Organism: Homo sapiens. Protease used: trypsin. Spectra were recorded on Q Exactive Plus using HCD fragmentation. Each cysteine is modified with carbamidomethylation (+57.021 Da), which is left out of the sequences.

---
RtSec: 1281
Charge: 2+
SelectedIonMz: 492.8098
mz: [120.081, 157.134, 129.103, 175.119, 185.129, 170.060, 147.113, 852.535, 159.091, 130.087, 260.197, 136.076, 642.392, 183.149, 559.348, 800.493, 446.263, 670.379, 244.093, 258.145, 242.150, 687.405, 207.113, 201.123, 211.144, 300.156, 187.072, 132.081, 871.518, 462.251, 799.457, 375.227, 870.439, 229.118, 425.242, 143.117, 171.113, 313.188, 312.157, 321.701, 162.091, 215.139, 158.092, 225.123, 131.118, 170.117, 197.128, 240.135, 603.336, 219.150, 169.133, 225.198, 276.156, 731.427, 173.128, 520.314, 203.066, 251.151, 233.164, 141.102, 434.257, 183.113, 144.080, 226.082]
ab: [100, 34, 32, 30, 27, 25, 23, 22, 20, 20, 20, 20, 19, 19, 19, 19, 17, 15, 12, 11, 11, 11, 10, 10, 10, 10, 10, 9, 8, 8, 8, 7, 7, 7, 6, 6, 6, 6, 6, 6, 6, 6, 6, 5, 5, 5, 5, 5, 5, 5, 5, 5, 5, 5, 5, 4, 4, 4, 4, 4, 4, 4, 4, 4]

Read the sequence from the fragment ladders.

From precursor m/z 492.8098 and charge 2+, the neutral mass comes to 983.605 Da.

y series, read from the C-terminus, beginning at water plus a proton (19.018):
y1 147.113: +128.095 = K
y2 260.197: +113.084 = L/I
y 446.263: +186.066 = a gap consistent with W, or A + D, or E + G
y 559.348: +113.085 = L/I
y 687.405: +128.057 = Q
y 800.493: +113.088 = L/I
y 871.518: +71.025 = A
Step from the last y ion to MH+: 113.09 = L/I

Partial sequence: LALQL<gap 186.066>LK. Read L as L or I.

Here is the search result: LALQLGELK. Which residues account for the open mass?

GE weighs 186.064, for the gap of 186.066.
The peptide's calculated mass is 983.602 Da.

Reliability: secure
Peak labels: y1+ = 147.113, y2+ = 260.197, y4+ = 446.263, y5+ = 559.348, y6+ = 687.405, y7+ = 800.493, y8+ = 871.518, b2+ = 185.129, y1-H2O+ = 129.103, y1-NH3+ = 130.087, y6-NH3+ = 670.379, a2+ = 157.134, int LGE = 300.156, int ALQ = 313.188